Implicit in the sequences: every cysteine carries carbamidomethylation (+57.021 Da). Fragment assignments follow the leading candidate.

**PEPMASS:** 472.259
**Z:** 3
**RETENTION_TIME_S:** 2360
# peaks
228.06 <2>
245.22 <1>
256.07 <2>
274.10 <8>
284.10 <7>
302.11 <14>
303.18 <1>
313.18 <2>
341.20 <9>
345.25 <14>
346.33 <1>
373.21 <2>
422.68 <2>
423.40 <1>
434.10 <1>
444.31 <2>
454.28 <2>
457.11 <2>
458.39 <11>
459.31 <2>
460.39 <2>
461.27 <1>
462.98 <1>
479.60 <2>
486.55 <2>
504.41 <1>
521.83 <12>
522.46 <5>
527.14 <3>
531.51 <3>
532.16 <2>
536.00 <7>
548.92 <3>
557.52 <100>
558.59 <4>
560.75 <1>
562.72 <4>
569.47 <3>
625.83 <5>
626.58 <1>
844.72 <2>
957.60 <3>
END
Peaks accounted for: y3 +GIR (345.25) | y4 +L (458.39) | y10++ (521.83) | y11++ +A (557.52) | b2 +DW (302.11) | b3 +A (373.21) | b9 (957.60) | b10++ +L (536.00) | b2-H2O (284.10) | a2 (274.10) | y4 isotope (459.31)
Matches:
- DWAAKGTNLLGIR (0.90)
Elemental formula: C63H103N19O18
Calculated monoisotopic mass: 1413.7728 Da
Intensity explained: 71%
Bond coverage: 4 of 12
Source protein: Aconitate hydratase A (citB, P09339)
Protein positions: 795-807
Species: Bacillus subtilis
Residues the ladder does not order: D1-W2, A4-L9, G11-R13

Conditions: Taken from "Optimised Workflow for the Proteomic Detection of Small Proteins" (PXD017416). The sample material stems from Bacillus subtilis subsp. subtilis str. 168. Sample details: strain: 168 trp+; material: cells (intracellular proteins); extract: Arg-C digest; method: LTQ Orbitrap Elite, CID. MS2 fragmentation method: CID. Fragment tolerance: 0.5 m/z.